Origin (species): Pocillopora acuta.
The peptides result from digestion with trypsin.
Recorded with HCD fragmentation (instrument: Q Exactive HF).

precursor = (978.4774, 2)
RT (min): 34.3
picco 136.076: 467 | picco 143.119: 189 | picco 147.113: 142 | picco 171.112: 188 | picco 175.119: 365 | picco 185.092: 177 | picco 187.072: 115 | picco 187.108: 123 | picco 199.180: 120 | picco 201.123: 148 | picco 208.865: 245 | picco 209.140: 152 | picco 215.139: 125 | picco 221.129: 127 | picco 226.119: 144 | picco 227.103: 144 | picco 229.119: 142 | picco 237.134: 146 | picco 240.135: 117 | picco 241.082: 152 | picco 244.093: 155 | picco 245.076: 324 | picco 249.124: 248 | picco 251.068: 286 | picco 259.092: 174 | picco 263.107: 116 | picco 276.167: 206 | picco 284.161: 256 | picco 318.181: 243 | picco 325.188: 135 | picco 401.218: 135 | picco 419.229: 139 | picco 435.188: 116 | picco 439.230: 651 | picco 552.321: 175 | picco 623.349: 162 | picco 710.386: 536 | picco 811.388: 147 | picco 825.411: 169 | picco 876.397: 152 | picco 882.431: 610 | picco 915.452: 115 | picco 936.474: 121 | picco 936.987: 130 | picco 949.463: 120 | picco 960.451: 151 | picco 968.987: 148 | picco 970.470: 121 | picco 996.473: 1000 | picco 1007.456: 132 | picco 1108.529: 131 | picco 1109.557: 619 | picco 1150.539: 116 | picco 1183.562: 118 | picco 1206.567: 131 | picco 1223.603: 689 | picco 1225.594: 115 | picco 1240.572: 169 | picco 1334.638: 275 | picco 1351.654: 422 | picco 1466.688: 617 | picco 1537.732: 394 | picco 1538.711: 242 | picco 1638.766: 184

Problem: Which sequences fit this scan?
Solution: GLFTADQNLNGDSAIYTR
How sure: high

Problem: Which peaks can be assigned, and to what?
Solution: 136.076 = Imm-Y; 143.119 = a_2; 171.112 = b_2; 175.119 = y_1; 187.072 = int. AD; 221.129 = int. FT-CO; 244.093 = int. DQ; 249.124 = int. FT; 276.167 = y_2; 318.181 = b_3; 401.218 = b_4-H2O; 419.229 = b_4; 435.188 = int. FTAD; 439.230 = y_3; 623.349 = y_5; 710.386 = y_6; 825.411 = y_7; 882.431 = y_8; 996.473 = y_9; 1109.557 = y_10; 1206.567 = y_11-NH3; 1223.603 = y_11; 1334.638 = y_12-NH3; 1351.654 = y_12; 1466.688 = y_13; 1537.732 = y_14; 1638.766 = y_15

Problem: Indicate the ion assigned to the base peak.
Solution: The signal at m/z 996.473 is annotated y_9: the last 9 residues (NGDSAIYTR), charge 1+.

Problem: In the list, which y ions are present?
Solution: y1, y2, y3, y5, y6, y7, y8, y9, y10, y11, y12, y13, y14 and y15.

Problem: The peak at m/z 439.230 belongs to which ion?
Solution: The peak at m/z 439.230 is the ion y_3, which here means the last 3 residues (YTR), charge 1+.

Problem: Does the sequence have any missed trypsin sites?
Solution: There are none.